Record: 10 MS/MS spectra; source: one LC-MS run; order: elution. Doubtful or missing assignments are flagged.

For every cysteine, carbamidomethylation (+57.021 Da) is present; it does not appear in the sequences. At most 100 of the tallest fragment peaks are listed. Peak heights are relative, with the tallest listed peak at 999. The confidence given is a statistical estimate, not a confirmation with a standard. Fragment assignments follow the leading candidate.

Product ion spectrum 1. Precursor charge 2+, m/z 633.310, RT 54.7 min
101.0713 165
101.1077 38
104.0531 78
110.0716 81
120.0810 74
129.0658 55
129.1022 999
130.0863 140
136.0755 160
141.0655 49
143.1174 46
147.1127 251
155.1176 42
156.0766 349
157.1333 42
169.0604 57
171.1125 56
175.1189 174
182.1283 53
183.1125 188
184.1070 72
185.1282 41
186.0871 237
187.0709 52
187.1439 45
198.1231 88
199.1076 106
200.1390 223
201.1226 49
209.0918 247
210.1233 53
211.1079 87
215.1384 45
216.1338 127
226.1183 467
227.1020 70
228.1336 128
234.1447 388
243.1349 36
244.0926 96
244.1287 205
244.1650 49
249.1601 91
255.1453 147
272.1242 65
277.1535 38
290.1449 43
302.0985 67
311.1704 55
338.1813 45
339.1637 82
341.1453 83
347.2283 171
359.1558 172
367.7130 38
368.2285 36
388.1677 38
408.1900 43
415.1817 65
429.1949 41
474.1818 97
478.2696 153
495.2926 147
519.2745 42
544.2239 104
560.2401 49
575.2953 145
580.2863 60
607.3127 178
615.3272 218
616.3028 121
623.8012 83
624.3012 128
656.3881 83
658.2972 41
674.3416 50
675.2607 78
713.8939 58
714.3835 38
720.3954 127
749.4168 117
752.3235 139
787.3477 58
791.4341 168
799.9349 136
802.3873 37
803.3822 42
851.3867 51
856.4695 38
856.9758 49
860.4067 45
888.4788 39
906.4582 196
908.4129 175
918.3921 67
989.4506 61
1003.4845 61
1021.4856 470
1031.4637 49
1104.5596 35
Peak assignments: y_1 147.11, y_2 234.14, y_3 347.23, y_4 478.27, y_5 607.31, y_6 720.40, y_7 791.43, y_8 906.46, y_9 1021.49, y_10^2 575.30, b_2 244.13, b_3 359.16, b_4 474.18, b_6 658.30, b_7 787.35, b_8 918.39, b_9 1031.46, y_1-18 129.10, y_1-17 130.09, y_9-18 1003.48, b_2-18 226.12, b_2-17 227.10, b_3-18 341.15, a_2 216.13, precursor-18^2 623.80, int DDA 302.10, int DDAI 415.18, int DAIE 429.19, imm(K) 101.11, imm(M) 104.05, precursor-18^2+i 624.30
Best candidate: DKDDAIEMLSK isolated at M+1 (prob. 99%)
PTMs: none

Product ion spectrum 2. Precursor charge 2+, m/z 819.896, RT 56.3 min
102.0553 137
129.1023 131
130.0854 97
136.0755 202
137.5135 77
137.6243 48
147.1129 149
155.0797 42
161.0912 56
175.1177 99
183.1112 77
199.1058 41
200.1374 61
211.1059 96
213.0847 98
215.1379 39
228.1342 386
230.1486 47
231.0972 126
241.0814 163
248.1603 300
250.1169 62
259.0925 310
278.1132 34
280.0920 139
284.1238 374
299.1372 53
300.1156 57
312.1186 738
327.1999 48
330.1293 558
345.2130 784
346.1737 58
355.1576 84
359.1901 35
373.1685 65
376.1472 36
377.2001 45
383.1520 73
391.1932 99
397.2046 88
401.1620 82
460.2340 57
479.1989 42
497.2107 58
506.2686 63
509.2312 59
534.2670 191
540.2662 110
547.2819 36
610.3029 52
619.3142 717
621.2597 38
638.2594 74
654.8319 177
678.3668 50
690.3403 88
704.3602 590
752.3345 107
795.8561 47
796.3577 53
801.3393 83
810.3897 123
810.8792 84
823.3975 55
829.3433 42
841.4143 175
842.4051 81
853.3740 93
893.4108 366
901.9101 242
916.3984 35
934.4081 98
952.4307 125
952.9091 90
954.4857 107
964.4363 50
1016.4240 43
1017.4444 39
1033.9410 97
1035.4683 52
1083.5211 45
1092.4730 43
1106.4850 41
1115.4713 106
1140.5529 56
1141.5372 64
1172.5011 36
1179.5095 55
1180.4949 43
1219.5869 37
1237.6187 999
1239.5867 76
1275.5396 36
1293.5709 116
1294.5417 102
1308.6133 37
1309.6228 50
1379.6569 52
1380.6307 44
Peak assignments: y_1 147.11, y_2 248.16, y_3 345.21, y_4 460.23, y_6 704.36, y_7 841.41, y_10 1140.55, y_11 1237.62, y_11^2 619.31, y_12^2 654.83, y_13^2 690.34, b_2 259.09, b_3 330.13, b_4 401.16, b_12 1293.57, y_1-18 129.10, y_1-17 130.09, y_2-18 230.15, y_3-18 327.20, y_7-18 823.40, y_11-18^2 610.30, b_2-18 241.08, b_3-18 312.12, b_4-18 383.15, a_1 102.06, a_2 231.10, a_4 373.17, precursor-18^2 810.39, precursor-17^2 810.88, int PG 155.08, int PT 199.11, int DP 213.08, int PGE 284.12, int APGE 355.16, int PGEI 397.20, int HPFD 497.21, int PGEIH 534.27
Best candidate: EEAAPGEIHPFDPTK isolated at M+1 (prob. 99%)
PTMs: none
From protein: Eukaryotic translation initiation factor 2 subunit beta (AXG93_1024s1010, A0A176VPK6)
Taxon: Marchantia polymorpha

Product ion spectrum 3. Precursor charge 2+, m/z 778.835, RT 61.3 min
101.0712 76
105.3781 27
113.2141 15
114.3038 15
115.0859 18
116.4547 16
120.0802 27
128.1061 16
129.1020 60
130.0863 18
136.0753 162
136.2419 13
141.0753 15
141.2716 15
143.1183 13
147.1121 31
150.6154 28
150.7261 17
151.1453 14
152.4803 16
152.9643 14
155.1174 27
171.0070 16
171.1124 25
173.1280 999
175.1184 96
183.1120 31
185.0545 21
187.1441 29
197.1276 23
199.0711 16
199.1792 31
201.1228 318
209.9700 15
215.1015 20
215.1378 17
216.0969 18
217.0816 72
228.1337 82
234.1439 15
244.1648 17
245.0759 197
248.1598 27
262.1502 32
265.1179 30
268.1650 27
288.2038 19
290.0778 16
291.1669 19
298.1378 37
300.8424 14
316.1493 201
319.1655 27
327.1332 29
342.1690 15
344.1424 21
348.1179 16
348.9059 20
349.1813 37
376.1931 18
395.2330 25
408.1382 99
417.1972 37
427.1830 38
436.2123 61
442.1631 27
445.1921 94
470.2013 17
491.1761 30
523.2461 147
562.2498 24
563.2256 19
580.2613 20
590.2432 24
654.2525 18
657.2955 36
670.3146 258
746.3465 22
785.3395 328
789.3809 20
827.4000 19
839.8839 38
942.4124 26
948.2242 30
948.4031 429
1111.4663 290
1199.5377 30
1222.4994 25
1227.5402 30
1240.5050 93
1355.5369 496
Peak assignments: y_1 175.12, y_2 262.15, y_3 349.18, y_4 436.21, y_5 523.25, y_6 670.31, y_7 785.34, y_8 948.40, y_9 1111.47, y_10 1240.51, y_11 1355.54, b_2 201.12, b_3 316.15, b_4 445.19, y_10-18 1222.50, b_2-18 183.11, b_3-18 298.14, b_4-18 427.18, b_5-18 590.24, a_2 173.13, a_4 417.20, int VD 215.10, int DE-28 217.08, int DE 245.08, int YY 327.13, int VDE 344.14, int DEY 408.14, int YYD 442.16, imm(F) 120.08, imm(Y) 136.08
Best candidate: TVDEYYDFSSSSR isolated at M+1 (prob. 99%)
PTMs: none

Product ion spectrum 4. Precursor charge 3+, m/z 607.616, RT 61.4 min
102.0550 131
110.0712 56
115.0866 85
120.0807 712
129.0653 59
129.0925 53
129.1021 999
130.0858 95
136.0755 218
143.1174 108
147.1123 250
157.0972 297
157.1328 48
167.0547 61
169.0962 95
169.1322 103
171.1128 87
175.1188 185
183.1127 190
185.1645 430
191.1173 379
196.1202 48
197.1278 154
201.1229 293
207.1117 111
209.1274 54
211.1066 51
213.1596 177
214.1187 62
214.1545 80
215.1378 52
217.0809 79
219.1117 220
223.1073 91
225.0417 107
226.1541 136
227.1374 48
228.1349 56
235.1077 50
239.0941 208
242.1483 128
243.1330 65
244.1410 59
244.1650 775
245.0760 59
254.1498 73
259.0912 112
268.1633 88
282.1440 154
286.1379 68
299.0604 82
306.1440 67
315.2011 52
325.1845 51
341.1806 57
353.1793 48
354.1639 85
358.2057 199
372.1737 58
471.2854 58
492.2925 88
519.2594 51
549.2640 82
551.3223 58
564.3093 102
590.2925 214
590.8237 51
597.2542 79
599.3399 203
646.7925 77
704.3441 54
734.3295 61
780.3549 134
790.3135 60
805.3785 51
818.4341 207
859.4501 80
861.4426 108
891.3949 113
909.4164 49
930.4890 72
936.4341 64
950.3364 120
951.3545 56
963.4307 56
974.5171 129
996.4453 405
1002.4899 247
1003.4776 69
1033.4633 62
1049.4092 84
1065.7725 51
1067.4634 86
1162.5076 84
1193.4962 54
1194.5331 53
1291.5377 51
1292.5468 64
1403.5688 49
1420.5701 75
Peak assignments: y_1 147.11, y_2 244.17, y_4^2 244.14, y_8 891.39, y_10 1033.46, y_11 1193.50, y_11^2 597.25, y_12 1292.55, y_12^2 646.79, b_2 157.10, b_3 286.14, y_1-17 130.09, y_2-18 226.15, y_2-17 227.14, y_3-18 341.18, a_2 129.10, int EEL-18 354.16, int EEL 372.17, imm(E) 102.06
Best candidate: GVEELVCAASSDDKDPK isolated at M+1 (prob. 99%)
PTMs: only the fixed ones
From protein: FBD domain-containing protein (AXG93_4491s1210, A0A176WRV8)
Taxon: Marchantia polymorpha

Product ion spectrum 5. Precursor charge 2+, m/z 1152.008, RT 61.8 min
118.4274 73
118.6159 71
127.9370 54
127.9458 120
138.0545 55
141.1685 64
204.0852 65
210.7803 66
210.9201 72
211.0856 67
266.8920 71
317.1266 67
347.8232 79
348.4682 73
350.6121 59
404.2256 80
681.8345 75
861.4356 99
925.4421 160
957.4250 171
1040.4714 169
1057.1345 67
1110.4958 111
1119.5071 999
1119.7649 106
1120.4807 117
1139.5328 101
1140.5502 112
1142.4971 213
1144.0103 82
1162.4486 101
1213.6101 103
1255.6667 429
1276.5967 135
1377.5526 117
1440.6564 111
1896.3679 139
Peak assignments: y_4 404.23, y_8 925.44, y_9 1040.47, y_10 1139.53, y_11 1276.60, b_10 1162.45
Best candidate: ATTDTNEEYHVDQVM[+15.9949]FATGR isolated at M+2 (prob. 85%) / something else (prob. 15%)
PTMs: oxidation on M15

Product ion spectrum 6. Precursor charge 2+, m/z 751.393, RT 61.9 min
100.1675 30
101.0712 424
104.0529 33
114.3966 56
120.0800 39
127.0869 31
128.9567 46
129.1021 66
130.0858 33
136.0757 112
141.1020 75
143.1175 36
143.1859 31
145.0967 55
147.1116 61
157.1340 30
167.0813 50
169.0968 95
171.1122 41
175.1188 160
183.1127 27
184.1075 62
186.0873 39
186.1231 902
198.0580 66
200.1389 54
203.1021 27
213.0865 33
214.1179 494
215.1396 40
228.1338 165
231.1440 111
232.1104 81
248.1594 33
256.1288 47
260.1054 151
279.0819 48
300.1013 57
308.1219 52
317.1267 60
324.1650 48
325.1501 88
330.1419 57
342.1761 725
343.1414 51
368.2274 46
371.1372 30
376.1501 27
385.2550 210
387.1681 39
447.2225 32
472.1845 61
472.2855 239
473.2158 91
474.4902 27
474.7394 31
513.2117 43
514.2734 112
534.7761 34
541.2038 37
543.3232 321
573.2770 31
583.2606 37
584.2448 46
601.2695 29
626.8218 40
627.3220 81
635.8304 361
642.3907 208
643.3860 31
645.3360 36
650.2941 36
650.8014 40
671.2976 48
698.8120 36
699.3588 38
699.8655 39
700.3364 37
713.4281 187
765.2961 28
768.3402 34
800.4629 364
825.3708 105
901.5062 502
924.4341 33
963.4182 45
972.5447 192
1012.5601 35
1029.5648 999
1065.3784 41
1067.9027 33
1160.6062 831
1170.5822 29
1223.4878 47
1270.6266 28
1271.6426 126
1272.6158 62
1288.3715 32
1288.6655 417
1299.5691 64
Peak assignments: y_1 175.12, y_3 385.26, y_4 472.29, y_5 543.32, y_6 642.39, y_7 713.43, y_8 800.46, y_9 901.51, y_10 972.54, y_11 1029.56, y_12 1160.61, y_13 1288.67, b_2 214.12, b_3 342.18, b_4 473.22, b_6 601.27, y_3-17 368.23, y_13-17 1271.64, y_13-18^2 635.83, b_3-18 324.17, b_3-17 325.15, b_5-17 513.21, b_6-18 583.26, b_6-17 584.24, a_2 186.12, a_6 573.28, int AV-28 143.12, int AV 171.11, int VQ-28 200.14, int VQ 228.13, int QM-28 232.11, int ASP 256.13, int QM 260.11, int QMG 317.13, imm(Q) 101.07, imm(M) 104.05
Best candidate: NVQMGATSAVASPLR (prob. 99%)
PTMs: none

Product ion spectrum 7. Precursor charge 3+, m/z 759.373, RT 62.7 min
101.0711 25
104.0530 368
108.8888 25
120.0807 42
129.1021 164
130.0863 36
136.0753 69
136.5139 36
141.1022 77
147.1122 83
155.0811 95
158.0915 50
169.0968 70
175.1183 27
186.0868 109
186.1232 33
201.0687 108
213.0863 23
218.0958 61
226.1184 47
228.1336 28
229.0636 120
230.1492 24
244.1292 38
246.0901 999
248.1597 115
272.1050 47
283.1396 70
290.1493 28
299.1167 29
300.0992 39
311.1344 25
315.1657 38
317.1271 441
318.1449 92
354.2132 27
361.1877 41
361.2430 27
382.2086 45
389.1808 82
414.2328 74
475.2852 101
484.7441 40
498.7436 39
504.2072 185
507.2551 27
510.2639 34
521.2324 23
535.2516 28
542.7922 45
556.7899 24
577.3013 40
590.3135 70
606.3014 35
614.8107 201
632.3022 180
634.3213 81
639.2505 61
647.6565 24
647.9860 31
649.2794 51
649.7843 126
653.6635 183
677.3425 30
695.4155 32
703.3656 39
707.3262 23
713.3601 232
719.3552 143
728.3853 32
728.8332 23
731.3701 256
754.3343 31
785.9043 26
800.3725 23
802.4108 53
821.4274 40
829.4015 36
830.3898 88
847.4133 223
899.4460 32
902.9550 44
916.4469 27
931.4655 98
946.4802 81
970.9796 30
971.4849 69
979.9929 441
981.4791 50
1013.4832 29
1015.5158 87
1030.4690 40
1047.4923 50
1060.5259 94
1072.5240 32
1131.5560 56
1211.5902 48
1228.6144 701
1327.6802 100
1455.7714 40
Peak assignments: y_1 147.11, y_2 248.16, y_3 361.24, y_4 475.29, y_5 590.31, y_6 719.36, y_7 847.41, y_8 946.48, y_9 1060.53, y_10 1131.56, y_11 1228.61, y_11^2 614.81, y_12 1327.68, y_13 1455.77, y_13^2 728.39, y_14^2 785.90, y_15^2 821.43, y_16^2 902.96, y_17^2 931.47, y_18^2 979.99, y_18^3 653.66, y_19^2 1015.52, y_19^3 677.34, y_20^2 1072.52, b_2 246.09, b_3 317.13, b_10 1047.49, y_1-18 129.10, y_1-17 130.09, y_2-18 230.15, y_7-18 829.40, y_7-17 830.39, y_11-17 1211.59, y_11-17^2 606.30, y_18-18^2 970.98, y_18-17^2 971.48, b_2-17 229.06, b_3-18 299.12, b_3-17 300.10, b_10-17 1030.47, a_2 218.10, int AP-28 141.10, int PG 155.08, int NA-28 158.09, int AP 169.10, int NA 186.09, int APG 226.12, int VQ 228.13, int DK 244.13, int NAP 283.14, int ADK 315.17, int PGY 318.14, int VPAN 382.21, int APGY 389.18, int ADKV 414.23, int PGYAD 504.21, int PANVQ 510.26, int PGYADK 632.30, imm(Q) 101.07, imm(M) 104.05, imm(Y) 136.08
Best candidate: MNAPGYADKVPANVQEDNLTK isolated at M+1 (prob. 99%)
PTMs: none
From protein: valine--tRNA ligase (AXG93_1390s1080, A0A176W9S8)
Taxon: Marchantia polymorpha

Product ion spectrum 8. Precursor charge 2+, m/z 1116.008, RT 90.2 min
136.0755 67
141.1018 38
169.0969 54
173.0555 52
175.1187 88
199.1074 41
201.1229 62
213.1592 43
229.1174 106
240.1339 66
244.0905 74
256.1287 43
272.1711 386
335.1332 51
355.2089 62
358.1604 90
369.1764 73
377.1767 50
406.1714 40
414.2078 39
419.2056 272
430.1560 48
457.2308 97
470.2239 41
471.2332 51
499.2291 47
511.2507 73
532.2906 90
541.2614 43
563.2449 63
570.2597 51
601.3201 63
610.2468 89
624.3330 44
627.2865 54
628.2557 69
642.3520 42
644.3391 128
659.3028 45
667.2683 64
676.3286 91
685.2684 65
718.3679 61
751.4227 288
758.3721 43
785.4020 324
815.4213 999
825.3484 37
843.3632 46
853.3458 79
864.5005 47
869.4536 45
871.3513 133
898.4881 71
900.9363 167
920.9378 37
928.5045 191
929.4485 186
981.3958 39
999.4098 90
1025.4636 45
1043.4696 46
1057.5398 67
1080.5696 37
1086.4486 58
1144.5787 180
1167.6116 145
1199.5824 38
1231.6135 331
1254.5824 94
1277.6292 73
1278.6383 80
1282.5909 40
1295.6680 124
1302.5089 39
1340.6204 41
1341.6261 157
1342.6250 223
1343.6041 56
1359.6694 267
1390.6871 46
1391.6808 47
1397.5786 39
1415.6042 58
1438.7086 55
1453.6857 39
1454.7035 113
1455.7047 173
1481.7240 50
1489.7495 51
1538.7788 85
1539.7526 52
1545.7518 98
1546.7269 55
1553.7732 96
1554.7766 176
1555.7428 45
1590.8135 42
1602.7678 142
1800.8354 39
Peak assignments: y_1 175.12, y_2 272.17, y_3 419.21, y_4 532.29, y_5 718.37, y_6 815.42, y_7 928.50, y_8 1057.54, y_9 1144.58, y_10 1231.61, y_11 1359.67, y_12 1545.75, y_13 1602.77, y_15^2 900.94, y_16^2 929.45, b_2 173.06, b_3 244.09, b_5 430.16, b_7 628.26, b_9 871.35, b_10 999.41, b_11 1086.45, b_13 1302.51, b_14 1415.60, y_3-64 355.21, y_6-64 751.42, y_7-64 864.50, y_10-64 1167.61, y_11-64 1295.67, y_13-64 1538.78, y_16-17^2 920.94, b_7-18 610.25, b_8-18 667.27, b_9-18 853.35, b_10-18 981.40, a_9 843.36, int PT 199.11, int GPT 256.13
Best candidate: DGAEGPTGWQSSELPWLM[+15.9949]PR isolated at M+1 (prob. 90%)
PTMs: oxidation on M18

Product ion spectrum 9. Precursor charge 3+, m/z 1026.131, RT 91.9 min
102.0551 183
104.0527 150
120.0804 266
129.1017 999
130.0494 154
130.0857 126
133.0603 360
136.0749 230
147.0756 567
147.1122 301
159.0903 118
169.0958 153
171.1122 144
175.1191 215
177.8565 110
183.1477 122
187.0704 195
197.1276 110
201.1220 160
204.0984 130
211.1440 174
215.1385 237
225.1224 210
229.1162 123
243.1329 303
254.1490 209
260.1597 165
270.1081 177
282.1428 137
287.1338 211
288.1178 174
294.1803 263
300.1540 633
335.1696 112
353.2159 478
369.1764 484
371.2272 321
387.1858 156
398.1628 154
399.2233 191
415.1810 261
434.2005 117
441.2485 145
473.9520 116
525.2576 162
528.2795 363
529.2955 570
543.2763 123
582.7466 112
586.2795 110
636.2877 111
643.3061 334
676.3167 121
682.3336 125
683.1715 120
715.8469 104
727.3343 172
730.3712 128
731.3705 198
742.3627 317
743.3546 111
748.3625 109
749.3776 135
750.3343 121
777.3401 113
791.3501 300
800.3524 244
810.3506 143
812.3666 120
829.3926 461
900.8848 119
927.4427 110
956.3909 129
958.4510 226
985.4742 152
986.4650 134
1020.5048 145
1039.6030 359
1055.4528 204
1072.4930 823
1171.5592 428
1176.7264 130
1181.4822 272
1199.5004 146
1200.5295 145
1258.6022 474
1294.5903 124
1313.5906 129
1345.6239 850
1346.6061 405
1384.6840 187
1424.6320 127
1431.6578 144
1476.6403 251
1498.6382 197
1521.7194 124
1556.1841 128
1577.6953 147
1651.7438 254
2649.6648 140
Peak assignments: y_1 147.11, y_2 294.18, y_3 441.25, y_4 528.28, y_5 643.31, y_6 742.36, y_7 829.39, y_8 958.45, y_9 1072.49, y_10 1171.56, y_10^2 586.28, y_11 1258.60, y_12 1345.62, y_13 1476.64, y_14 1577.70, b_4 415.18, b_5 543.28, b_8 812.37, b_10 1055.45, b_12 1199.50, b_15 1498.64, b_16^2 800.35, y_1-18 129.10, y_1-17 130.09, y_22-17^2 1181.48, b_4-17 398.16, b_5-18 525.26, b_13-18 1294.59, b_14-18^2 676.32, b_16-18^2 791.35, b_18-17^2 900.88, a_1 102.06, a_4 387.19, int PGD 270.11, int LGE-18 282.14, int GET 288.12, int LGE 300.15, imm(M) 104.05, imm(F) 120.08
Best candidate: EN[+0.9840]GIKPGDQDGSLGETMSSVNESVDSFFK isolated at M+1 (prob. 90%)
PTMs: deamidation on N2
From protein: Rhodanese domain-containing protein (AXG93_4295s1340, A0A176WAV0)
Taxon: Marchantia polymorpha

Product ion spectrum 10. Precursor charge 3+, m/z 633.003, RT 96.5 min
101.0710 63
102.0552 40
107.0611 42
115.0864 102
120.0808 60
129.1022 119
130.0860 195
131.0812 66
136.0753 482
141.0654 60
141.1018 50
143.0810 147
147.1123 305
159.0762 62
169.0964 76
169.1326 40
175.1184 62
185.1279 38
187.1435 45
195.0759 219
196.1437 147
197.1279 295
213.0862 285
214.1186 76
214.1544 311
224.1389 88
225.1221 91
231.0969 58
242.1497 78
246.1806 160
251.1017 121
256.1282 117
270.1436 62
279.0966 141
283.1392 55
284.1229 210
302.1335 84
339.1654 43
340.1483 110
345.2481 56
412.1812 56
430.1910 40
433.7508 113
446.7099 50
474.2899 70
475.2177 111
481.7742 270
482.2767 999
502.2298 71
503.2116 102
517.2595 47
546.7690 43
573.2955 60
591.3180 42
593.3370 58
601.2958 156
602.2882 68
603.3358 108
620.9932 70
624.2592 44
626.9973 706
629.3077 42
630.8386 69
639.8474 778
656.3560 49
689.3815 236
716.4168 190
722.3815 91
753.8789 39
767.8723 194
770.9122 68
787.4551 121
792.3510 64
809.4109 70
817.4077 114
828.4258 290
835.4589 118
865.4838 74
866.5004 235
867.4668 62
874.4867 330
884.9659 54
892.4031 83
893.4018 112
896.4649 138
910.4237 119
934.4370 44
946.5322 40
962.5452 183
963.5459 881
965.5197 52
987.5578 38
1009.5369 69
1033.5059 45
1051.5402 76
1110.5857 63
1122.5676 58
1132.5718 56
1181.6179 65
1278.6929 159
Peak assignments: no assignments
Best candidate: not identified

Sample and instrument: Source organism: Marchantia polymorpha. Recorded for this sample: run type: fraction series; material: thallus with rhizoids; pooled conditions: Tak-1, Tak-2, Mpfer-1, Mpmri-1; extract: strong cation exchange fractionation; fraction: SCX fraction 5. The enzyme used for digestion was trypsin. MS instrument: Q Exactive Plus | fragmentation: HCD.